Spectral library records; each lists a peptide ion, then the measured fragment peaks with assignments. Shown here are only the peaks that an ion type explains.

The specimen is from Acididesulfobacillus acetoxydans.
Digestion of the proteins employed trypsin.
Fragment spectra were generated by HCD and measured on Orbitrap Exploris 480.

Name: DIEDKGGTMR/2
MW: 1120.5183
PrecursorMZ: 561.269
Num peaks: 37
102.056 39 imm. E
158.094 12 y1-17
175.119 100 y1
201.124 999 a2
215.140 21 IE-28 internal
227.067 12 ED-18 internal
229.119 330 b2
243.136 15 IE internal
244.131 53 DK internal
245.079 27 ED internal
289.133 12 y2-17
306.162 13 y2
316.663 19 y6-17^2+
325.178 97 y6^2+
330.168 15 a3
355.163 26 EDK-18 internal
358.162 70 b3
373.175 15 EDK internal
374.179 21 y7-17^2+
382.692 178 y7^2+
407.211 17 y3
438.208 444 y8-18^2+
447.214 325 y8^2+
464.230 87 y4
473.190 47 b4
503.755 286 y9^2+
521.252 729 y5
552.263 126 p-18^2+
552.758 154 p-17^2+
632.318 15 y6-17
640.294 15 b6-18
649.347 376 y6
715.336 16 b7
747.353 26 y7-17
764.375 528 y7
875.406 91 y8-18
893.419 625 y8
P(correct): 0.99

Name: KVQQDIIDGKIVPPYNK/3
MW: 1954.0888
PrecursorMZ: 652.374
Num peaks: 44
101.108 27 a1
129.103 671 y1-18
130.087 34 y1-17
136.077 22 imm. Y
147.113 70 y1
186.125 136 GK internal
228.172 23 b2
244.131 36 y2-17
261.157 100 y2
301.153 43 y5-17^2+
309.666 40 y5^2+
356.232 25 b3
358.179 41 PPY internal
398.278 34 GKIV internal
414.238 24 IDGK internal
472.219 49 PPYN internal
508.304 58 y9^2+
521.274 96 y4
582.292 24 b5-17
599.315 90 b5
601.304 83 y5-17
610.857 49 b11-18^2+
611.355 61 b11-18^2+ 13C
618.328 999 y5
619.863 159 b11^2+
646.701 51 p-17^3+
669.396 129 b12^2+
695.378 36 b6-17
712.402 143 b6
717.397 216 y6
717.925 25 b13^2+
800.447 25 y14^2+
825.487 138 b7
830.481 105 y7
847.977 69 b15^2+
855.477 42 y15-18^2+
855.973 56 y15-18^2+ 13C
905.002 21 b16^2+
905.501 32 y16-17^2+
914.010 36 y16^2+
940.515 186 b8
997.534 90 b9
1125.636 57 b10
1130.625 58 y10
P(correct): 0.99

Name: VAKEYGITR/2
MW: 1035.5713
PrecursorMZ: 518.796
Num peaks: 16
112.088 78 imm. R-17
136.077 80 imm. Y
143.119 219 a2
171.114 111 b2
175.120 232 y1
200.140 212 AK internal
425.232 78 y7-17^2+
428.258 206 b4
433.742 488 y7^2+
446.276 311 y4
469.263 252 y8^2+
609.340 676 y5
720.373 96 y6-18
738.381 999 y6
866.481 358 y7
937.510 207 y8
P(correct): 0.99